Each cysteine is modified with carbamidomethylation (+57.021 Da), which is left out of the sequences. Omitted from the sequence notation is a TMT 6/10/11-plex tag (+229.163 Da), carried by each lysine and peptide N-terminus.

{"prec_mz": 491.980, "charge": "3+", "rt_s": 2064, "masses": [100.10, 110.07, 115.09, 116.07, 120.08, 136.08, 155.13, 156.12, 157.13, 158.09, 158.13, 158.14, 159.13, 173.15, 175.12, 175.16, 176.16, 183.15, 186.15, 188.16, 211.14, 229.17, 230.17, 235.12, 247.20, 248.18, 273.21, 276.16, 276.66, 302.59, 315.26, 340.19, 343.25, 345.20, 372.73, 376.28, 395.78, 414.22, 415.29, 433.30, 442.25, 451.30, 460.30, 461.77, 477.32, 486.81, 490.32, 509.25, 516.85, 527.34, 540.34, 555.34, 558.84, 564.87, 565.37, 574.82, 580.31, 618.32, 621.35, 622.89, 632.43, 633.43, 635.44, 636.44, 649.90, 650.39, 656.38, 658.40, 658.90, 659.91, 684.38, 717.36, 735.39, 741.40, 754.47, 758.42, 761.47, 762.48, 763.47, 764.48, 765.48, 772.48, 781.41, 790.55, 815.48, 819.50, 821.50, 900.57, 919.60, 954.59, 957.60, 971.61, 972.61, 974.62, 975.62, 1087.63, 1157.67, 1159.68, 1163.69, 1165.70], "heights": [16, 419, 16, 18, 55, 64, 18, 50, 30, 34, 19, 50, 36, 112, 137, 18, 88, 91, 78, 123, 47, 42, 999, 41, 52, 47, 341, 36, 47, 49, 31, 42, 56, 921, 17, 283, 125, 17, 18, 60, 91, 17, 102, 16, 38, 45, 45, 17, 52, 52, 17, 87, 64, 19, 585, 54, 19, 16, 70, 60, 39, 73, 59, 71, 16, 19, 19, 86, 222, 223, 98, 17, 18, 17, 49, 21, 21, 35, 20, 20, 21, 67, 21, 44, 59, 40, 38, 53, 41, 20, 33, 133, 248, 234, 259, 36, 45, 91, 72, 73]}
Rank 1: DPLEKGK, probability 45%; alternatively DLPEKGK, probability 30%
The peaks leave doubt about the order of one residue pair.
Observed mass: 1472.918 Da
Ion assignments (top candidate): 230.17 is intact tag, 340.19 is int. PLE, 345.20 is b1, 376.28 is y1, 395.78 is y3²⁺, 415.29 is y2-H2O, 433.30 is y2, 442.25 is b2, 451.30 is y4-H2O²⁺, 460.30 is y4²⁺, 516.85 is y5²⁺, 527.34 is a3, 555.34 is b3, 565.37 is y6²⁺, 656.38 is a4, 684.38 is b4, 754.47 is int. PLEKG, 790.55 is y3, 919.60 is y4

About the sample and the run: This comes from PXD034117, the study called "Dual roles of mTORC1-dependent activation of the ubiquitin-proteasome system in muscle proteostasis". Taxonomy: Mus musculus. Cleaved with trypsin. Acquired on Q Exactive HF.